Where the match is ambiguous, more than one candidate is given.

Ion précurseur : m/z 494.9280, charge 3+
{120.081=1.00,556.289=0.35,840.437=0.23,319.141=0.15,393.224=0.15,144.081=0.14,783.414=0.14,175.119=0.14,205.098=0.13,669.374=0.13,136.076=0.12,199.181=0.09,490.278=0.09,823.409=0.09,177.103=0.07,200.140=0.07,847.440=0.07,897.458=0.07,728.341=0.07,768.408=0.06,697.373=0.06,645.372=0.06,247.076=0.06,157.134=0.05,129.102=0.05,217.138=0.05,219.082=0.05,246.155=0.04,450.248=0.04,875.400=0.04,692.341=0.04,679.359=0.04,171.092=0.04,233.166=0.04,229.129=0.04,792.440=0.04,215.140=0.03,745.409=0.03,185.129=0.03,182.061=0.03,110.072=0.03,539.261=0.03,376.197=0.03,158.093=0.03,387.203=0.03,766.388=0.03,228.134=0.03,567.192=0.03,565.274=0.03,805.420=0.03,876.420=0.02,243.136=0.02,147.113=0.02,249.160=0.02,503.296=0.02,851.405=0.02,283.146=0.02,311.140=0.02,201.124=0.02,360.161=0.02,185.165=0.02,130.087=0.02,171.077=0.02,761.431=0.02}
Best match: LIDMLEAGHTNLR, probability 0.90
Mods: none; Precursor mass error: -2.6 ppm; Cleavages seen: 5 of 12; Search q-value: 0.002; Stretches of unproven order: L1-L5, G8-H9, T10-L12
Marked peaks:
ion	m/z
Imm-H	110.072
y1-NH3	158.093
y1	175.119
a2	199.181
y7-NH3^2+	376.197
y4	503.296
y6-H2O	679.359
y6	697.373
y7	768.408
y8	897.458
Another precursor seems to contribute: FGNIYFAR, 2+, precursor 494.26. Ions: b2 205.098, y2 246.155, b3 319.141, y3 393.224, y4 556.289, y5 669.374, y6 783.414, y7 840.437

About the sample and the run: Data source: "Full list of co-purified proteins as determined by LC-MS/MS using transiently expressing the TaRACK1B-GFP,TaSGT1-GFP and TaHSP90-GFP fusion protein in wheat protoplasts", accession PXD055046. The sample is from Triticum aestivum. Sample conditions: material: protoplasts; genotype: transient expression of TaSGT1-GFP; treatment: bait TaSGT1-GFP; time: 16 h after transfection; extract: immunoprecipitation eluate. Digestion was done with trypsin. Tandem mass spectra were obtained by HCD.